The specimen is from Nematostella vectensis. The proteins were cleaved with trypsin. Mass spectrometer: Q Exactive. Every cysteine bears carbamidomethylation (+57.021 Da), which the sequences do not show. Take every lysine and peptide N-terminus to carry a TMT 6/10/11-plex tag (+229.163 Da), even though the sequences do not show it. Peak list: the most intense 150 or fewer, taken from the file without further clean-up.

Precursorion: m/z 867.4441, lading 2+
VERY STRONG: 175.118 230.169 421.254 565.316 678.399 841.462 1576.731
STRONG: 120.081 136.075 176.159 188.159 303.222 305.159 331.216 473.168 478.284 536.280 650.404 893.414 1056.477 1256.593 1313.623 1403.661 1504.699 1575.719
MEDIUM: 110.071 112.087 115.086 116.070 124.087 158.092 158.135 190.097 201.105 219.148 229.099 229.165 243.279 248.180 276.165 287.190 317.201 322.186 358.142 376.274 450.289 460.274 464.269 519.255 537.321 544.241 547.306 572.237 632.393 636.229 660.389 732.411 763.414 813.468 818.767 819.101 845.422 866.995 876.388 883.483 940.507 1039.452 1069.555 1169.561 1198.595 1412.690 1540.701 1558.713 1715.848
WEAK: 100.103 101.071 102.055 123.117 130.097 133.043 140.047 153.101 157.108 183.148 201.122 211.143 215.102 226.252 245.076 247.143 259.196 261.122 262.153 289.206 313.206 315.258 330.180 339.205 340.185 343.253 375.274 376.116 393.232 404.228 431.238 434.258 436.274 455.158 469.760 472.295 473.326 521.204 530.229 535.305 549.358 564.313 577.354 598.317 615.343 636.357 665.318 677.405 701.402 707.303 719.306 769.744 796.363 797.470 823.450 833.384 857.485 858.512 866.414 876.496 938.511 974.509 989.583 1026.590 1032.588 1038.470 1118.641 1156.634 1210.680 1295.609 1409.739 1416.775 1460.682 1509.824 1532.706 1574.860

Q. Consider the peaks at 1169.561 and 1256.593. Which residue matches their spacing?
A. It works out to 87.032, which fits serine (S) (residue mass 87.032).

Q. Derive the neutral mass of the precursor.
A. Subtract 1.00728 from the m/z and multiply the result by 2: 1732.874 Da.

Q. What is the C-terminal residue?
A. Arginine, i.e. R.

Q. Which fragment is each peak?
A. 175.118 = y1, 322.186 = y2, 421.254 = y3, 536.280 = y4, 665.318 = y5, 796.363 = y6, 893.414 = y7, 1056.477 = y8, 1169.561 = y9, 1256.593 = y10, 1403.661 = y11, 331.216 = b1, 478.284 = b2, 565.316 = b3, 678.399 = b4, 841.462 = b5, 938.511 = b6, 1069.555 = b7, 1198.595 = b8, 1313.623 = b9, 1412.690 = b10, 157.108 = y1-H2O, 158.092 = y1-NH3, 305.159 = y2-NH3, 404.228 = y3-NH3, 519.255 = y4-NH3, 876.388 = y7-NH3, 1038.470 = y8-H2O, 1039.452 = y8-NH3, 460.274 = b2-H2O, 547.306 = b3-H2O, 660.389 = b4-H2O, 823.450 = b5-H2O, 1295.609 = b9-H2O, 303.222 = a1, 450.289 = a2, 537.321 = a3, 650.404 = a4, 813.468 = a5, 201.105 = int PM-CO, 201.122 = int SI, 215.102 = int DV, 219.148 = int VF-CO, 229.099 = int PM, 245.076 = int ED, 247.143 = int VF, 261.122 = int YP, 358.142 = int PME, 376.116 = int MED, 473.168 = int PMED, 521.204 = int YPME, 572.237 = int PMEDV, 719.306 = int PMEDVF, 102.055 = imm E, 112.087 = imm R-NH3, 120.081 = imm F, 136.075 = imm Y, 230.169 = intact tag

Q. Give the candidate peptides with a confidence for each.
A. TFSIYPMEDVFR, probability 0.99

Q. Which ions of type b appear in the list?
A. b1, b2, b3, b4, b5, b6, b7, b8, b9 and b10.

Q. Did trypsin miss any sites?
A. No, none.